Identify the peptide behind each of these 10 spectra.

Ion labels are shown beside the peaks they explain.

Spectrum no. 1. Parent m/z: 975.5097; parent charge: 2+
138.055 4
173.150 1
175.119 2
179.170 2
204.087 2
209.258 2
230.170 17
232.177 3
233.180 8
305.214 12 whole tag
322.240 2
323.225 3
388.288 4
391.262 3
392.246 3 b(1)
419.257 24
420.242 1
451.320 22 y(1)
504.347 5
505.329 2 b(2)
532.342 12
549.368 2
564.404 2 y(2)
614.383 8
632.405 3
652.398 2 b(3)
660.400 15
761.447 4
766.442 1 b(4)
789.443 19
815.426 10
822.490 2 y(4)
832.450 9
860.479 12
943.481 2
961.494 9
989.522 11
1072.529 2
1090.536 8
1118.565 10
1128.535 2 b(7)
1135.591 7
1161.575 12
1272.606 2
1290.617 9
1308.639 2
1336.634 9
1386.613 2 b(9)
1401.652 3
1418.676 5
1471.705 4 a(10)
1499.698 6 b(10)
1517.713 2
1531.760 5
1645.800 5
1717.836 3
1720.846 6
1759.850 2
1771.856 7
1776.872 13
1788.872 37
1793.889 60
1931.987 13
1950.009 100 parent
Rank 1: [TMTpro]-SIFNC[Carbamidomethyl]SDEELK[TMTpro] (confidence 0.90)
Cleavages seen: 7 of 10
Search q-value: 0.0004

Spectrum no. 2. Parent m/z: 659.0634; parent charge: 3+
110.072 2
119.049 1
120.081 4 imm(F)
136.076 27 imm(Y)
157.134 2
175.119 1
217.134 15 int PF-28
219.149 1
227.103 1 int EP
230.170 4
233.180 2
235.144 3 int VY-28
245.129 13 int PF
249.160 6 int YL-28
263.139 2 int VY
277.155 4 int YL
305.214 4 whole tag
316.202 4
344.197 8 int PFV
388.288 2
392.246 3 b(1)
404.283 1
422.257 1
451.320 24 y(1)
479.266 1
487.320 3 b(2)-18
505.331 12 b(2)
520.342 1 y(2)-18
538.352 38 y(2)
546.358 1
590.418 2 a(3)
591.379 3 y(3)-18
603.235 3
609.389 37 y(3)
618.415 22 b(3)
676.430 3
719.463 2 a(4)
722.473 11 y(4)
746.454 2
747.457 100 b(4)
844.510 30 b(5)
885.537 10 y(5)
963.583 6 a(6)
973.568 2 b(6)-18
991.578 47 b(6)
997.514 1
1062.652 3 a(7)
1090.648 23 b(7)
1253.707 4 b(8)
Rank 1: [TMTpro]-SLIEPFVYLASK[TMTpro] (confidence 0.99)
Cleavages seen: 11 of 11
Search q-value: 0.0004

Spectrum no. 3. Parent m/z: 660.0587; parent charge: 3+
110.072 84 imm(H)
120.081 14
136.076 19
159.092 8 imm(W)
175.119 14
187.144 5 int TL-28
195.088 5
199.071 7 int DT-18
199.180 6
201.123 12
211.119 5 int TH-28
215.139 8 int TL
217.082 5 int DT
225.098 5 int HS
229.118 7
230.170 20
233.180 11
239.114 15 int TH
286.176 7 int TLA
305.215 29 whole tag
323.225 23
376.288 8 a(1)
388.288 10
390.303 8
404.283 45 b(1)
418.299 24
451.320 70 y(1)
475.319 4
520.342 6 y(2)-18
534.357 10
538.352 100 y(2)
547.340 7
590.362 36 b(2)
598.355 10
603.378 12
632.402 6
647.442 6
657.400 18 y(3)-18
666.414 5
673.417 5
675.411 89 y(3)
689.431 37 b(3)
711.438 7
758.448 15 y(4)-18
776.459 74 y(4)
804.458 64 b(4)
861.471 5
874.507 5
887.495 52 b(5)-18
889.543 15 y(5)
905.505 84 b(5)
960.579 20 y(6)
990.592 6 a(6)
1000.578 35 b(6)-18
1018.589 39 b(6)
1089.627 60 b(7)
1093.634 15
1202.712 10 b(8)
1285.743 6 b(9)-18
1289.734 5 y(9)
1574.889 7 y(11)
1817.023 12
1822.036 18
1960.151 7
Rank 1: [TMTpro]-VWVDTLAITHSK[TMTpro] (confidence 0.99)
Cleavages seen: 11 of 11
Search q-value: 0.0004

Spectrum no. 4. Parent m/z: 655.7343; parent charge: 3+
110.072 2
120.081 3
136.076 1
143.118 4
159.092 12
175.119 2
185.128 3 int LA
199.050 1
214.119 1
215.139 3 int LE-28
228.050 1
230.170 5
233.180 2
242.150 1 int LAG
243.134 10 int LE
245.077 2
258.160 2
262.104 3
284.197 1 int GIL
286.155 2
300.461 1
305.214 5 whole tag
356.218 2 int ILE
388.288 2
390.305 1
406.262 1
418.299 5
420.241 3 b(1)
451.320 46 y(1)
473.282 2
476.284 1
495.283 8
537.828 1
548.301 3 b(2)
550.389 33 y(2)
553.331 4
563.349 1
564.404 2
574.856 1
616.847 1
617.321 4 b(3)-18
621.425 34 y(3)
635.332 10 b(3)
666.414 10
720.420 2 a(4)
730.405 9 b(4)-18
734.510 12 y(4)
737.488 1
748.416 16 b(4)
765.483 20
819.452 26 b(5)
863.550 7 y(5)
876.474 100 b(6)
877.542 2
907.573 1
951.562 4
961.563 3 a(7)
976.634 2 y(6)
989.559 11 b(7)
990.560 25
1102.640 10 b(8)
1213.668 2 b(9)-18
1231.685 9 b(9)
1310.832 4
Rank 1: [TMTpro]-DQSLAGILEIAVK[TMTpro] (confidence 0.99)
Cleavages seen: 12 of 12
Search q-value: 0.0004

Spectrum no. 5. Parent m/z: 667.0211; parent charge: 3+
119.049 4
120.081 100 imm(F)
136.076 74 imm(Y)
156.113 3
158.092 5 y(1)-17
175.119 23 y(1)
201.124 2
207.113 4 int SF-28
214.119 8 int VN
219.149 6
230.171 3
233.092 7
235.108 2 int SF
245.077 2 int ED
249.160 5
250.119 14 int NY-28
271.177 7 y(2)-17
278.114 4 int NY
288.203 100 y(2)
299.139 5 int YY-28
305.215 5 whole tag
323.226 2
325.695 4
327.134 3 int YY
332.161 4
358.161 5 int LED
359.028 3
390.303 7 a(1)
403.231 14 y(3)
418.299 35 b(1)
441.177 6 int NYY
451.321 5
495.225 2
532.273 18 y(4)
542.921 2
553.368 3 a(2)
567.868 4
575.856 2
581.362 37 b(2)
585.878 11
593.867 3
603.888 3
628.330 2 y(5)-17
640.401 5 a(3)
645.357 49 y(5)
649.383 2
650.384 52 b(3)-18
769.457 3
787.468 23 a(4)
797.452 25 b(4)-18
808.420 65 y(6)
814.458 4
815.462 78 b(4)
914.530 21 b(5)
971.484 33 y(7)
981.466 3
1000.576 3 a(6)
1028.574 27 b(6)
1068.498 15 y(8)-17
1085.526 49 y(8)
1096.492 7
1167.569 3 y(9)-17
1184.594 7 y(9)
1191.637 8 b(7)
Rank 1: [TMTpro]-LYSFVNYYLEDLR (confidence 0.99)
Cleavages seen: 11 of 12
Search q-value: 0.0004

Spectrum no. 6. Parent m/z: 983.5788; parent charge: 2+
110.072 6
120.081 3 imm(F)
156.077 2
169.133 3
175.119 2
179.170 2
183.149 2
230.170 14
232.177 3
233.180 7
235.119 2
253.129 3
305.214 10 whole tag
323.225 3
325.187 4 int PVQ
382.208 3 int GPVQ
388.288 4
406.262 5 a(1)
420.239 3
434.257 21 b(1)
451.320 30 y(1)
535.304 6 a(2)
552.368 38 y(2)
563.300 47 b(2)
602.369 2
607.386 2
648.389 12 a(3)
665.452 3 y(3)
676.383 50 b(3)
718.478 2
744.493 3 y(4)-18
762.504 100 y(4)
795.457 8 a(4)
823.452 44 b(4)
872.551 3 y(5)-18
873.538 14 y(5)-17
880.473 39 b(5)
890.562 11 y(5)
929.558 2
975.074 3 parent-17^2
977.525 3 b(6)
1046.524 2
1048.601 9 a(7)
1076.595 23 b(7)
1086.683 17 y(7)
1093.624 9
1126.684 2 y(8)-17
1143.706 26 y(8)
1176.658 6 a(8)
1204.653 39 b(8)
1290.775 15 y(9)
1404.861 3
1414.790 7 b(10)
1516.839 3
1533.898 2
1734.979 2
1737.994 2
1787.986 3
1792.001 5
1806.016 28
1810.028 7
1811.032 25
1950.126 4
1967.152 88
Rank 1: [TMTpro]-EEIFGPVQPITK[TMTpro] (confidence 0.99)
Cleavages seen: 11 of 11
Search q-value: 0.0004

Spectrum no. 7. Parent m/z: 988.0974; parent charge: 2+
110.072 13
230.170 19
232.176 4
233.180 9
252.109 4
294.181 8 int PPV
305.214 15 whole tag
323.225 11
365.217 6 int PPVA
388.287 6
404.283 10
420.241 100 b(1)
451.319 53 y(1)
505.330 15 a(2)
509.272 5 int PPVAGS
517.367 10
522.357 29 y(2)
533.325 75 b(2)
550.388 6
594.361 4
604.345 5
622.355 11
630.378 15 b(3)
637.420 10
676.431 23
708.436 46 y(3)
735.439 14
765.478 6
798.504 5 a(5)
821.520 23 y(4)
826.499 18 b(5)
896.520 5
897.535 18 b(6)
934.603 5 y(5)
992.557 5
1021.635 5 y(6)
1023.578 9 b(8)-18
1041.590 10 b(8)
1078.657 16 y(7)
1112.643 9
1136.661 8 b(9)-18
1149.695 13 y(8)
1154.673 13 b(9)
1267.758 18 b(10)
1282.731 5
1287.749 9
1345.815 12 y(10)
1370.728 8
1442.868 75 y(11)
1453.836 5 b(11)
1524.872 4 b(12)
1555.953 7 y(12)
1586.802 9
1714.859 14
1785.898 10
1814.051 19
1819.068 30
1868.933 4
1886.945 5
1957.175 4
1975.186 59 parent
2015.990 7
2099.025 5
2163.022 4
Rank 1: [TMTpro]-DLPPVAGSIIWAK[TMTpro] (confidence 0.99)
Cleavages seen: 11 of 12
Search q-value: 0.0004

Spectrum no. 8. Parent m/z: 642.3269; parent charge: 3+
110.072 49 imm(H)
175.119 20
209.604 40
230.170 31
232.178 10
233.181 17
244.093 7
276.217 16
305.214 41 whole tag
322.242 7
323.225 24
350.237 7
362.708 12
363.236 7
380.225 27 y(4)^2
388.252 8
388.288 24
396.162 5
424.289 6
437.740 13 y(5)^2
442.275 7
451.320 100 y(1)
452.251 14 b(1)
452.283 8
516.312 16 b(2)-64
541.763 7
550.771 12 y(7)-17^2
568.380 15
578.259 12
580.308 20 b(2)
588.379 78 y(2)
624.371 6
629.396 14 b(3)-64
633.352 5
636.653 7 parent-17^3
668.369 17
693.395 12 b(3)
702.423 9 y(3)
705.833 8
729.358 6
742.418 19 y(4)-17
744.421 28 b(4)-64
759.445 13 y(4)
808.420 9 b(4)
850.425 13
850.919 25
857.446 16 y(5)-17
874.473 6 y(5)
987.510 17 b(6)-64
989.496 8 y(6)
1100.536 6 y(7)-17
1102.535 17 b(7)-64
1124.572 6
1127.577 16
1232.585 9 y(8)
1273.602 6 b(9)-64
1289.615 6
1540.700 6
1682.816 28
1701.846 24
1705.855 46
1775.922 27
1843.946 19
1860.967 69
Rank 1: [TMTpro]-M[Oxidation]QIDQDDGNHK[TMTpro] (confidence 0.99)
Cleavages seen: 10 of 10
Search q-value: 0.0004

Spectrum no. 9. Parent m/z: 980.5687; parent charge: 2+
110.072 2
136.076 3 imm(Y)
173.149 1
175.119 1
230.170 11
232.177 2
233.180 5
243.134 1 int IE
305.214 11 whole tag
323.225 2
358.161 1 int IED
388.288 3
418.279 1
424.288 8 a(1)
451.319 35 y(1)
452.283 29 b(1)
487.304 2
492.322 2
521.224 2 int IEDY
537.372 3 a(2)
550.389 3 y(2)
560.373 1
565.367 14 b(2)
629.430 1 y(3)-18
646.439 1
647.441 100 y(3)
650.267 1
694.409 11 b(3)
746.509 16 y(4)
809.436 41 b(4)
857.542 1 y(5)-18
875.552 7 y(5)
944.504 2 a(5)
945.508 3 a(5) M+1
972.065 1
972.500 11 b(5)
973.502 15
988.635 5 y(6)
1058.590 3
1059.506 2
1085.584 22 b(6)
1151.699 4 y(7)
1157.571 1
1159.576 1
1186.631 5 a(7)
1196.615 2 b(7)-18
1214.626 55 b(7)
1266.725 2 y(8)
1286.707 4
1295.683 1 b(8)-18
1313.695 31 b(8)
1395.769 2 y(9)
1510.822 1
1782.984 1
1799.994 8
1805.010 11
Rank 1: [TMTpro]-FIEDYLEVPVK[TMTpro] (confidence 0.99)
Cleavages seen: 10 of 10
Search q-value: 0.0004

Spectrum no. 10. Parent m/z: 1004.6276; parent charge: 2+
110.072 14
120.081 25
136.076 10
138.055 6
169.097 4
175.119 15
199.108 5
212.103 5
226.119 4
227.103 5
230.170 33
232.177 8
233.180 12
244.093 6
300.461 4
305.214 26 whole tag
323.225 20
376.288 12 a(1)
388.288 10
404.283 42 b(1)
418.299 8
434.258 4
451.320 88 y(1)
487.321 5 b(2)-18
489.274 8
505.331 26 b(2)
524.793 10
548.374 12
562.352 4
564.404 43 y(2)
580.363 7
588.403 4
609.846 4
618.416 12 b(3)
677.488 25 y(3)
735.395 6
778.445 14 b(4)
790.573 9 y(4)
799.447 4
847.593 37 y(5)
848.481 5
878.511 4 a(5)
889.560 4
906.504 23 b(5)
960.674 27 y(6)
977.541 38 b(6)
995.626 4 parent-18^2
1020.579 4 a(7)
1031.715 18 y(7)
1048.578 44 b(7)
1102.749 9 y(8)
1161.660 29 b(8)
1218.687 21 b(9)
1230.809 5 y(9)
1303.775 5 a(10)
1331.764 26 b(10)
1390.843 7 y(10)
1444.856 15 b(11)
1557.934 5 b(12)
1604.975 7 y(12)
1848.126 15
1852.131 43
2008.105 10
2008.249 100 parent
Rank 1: [TMTpro]-VTLC[Carbamidomethyl]QAALGLILK[TMTpro] (confidence 0.99)
Cleavages seen: 12 of 12
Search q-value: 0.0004

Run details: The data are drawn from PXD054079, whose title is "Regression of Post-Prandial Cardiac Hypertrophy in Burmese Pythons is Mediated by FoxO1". The sample was obtained from Python bivittatus. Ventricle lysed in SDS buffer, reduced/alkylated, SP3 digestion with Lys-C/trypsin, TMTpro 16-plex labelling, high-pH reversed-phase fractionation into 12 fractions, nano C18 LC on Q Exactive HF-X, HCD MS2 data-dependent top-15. Enzyme: trypsin. For these measurements the instrument was Q Exactive HF-X. Multiply charged fragments may be listed at their singly charged m/z, since the data were charge-deconvoluted.